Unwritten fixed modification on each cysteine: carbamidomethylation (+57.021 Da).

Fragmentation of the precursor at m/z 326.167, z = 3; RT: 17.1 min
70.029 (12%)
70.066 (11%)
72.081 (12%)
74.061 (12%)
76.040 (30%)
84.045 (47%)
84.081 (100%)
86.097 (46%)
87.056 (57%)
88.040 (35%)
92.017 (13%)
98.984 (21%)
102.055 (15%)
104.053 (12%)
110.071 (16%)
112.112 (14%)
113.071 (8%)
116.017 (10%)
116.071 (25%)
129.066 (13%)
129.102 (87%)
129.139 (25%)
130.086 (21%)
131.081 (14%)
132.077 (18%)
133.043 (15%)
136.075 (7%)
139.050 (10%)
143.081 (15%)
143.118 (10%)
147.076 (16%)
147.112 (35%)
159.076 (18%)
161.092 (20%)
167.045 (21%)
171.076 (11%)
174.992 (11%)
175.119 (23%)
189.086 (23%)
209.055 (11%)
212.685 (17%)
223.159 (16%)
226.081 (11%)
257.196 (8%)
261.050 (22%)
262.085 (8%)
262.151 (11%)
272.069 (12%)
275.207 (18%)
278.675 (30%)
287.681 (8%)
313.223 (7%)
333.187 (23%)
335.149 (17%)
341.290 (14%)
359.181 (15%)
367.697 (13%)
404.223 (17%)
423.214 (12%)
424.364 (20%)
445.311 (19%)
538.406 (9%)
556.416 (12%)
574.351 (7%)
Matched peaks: y1^2 (74.061), Imm-E-18 (84.045), Imm-K-17 (84.081), Imm-L/I (86.097), a1 (87.056), Imm-E (102.055), y1-18 (129.102), y1-17 (130.086), Imm-C(cam) (133.043), y1 (147.112), y4^2 (223.159), b2-17 (226.081), y2-18 (257.196), y2 (275.207), y5-18^2 (278.675), y5^2 (287.681), y6-17^2 (359.181), y6^2 (367.697), y7-17^2 (423.214), y4 (445.311), y5 (574.351)
Interpretation: NQCEGIKK
Assignment confidence: 99%
Matched intensity: 47%
Observed mass: 975.479 Da
Stretches of unproven order: N1-Q2, G5-I6

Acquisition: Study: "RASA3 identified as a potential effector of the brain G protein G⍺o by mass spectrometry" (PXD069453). Sample from Mus musculus. Experimental condition: material: whole brain lysate immunoprecipitate; treatment: anti-Gαo IP, GTPγS; dose: 100 µM nucleotide; extract: gel plug in-gel tryptic digest. Digestion was done with trypsin. Mass spectrometer Q Exactive Plus, fragmentation HCD.